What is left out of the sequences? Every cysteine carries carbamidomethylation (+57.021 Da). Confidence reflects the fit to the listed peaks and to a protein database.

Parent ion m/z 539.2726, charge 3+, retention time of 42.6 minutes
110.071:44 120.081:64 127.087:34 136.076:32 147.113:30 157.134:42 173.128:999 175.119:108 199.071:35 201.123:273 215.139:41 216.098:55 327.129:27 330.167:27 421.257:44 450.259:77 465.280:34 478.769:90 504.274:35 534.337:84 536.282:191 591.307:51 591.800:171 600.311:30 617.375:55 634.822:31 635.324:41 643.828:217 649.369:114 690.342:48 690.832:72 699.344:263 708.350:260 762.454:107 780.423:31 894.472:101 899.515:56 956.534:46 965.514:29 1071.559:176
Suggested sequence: SLESQN(deam)GHLDLFVR
Conf.: 99%
Lower-ranked matches: none
Modifications: deamidation on N6; Molecular formula: C70H110N20O24; Calculated mass: 1614.8002 Da; Precursor mass error: -2.6 ppm; Share of listed intensity explained: 85%; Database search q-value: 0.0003; Precursor neutral mass: 1614.796 Da; Order not fixed by the main ion series: S1-L2, F12-V13
Assignments: {"immonium H": 110.071, "immonium F": 120.081, "a2": 173.128, "y1": 175.119, "b2": 201.123, "int SQ": 216.098, "b3": 330.167, "y3": 421.257, "y7^2": 450.259, "y8^2": 478.769, "y4": 534.337, "y9^2": 536.282, "y10-H2O^2": 591.307, "y10-NH3^2": 591.800, "y10^2": 600.311, "y11-H2O^2": 634.822, "y11-H2O^2 13C": 635.324, "y11^2": 643.828, "y5": 649.369, "y12-H2O^2": 699.344, "y12^2": 708.350, "y6": 762.454, "y7": 899.515, "y8": 956.534, "y9": 1071.559}

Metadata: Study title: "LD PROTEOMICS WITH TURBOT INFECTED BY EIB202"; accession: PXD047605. The biological source of the sample is Scophthalmus maximus. Sample details: material: liver lipid droplets; time: 48 hours post-injection; treatment: PBS injection (control). Proteins were subjected to digestion with trypsin. Data were collected with HCD fragmentation on Q Exactive HF.